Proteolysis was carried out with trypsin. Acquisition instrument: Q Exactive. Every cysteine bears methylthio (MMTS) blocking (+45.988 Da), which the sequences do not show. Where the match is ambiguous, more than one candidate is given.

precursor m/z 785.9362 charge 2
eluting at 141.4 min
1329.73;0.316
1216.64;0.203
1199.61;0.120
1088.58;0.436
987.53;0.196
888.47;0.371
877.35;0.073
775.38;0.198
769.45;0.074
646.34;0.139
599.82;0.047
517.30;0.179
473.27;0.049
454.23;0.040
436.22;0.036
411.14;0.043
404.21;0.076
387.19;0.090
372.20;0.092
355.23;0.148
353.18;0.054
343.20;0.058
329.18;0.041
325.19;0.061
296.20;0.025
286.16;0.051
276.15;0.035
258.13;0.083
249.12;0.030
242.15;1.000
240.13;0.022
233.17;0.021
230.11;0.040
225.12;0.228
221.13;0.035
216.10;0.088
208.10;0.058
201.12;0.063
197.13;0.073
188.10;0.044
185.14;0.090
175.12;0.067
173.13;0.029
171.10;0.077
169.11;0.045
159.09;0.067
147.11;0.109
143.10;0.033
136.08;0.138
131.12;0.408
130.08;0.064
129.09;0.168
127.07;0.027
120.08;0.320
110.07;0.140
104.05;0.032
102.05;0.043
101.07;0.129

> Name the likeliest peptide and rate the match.
LQLQTVLEELQEK (99%)

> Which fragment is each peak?
276.15 = y2 | 404.21 = y3 | 517.30 = y4 | 646.34 = y5 | 775.38 = y6 | 888.47 = y7 | 987.53 = y8 | 1088.58 = y9 | 1216.64 = y10 | 1329.73 = y11 | 242.15 = b2 | 355.23 = b3 | 130.08 = y1-17 | 387.19 = y3-17 | 436.22 = y7-17(2+) | 1199.61 = y10-17 | 599.82 = y10-18(2+) | 225.12 = b2-17 | 173.13 = internal TV-28 | 201.12 = internal TV | 230.11 = internal QT | 325.19 = internal LQT-18 | 343.20 = internal LQT | 101.07 = Q immonium

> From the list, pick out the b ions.
b2 and b3.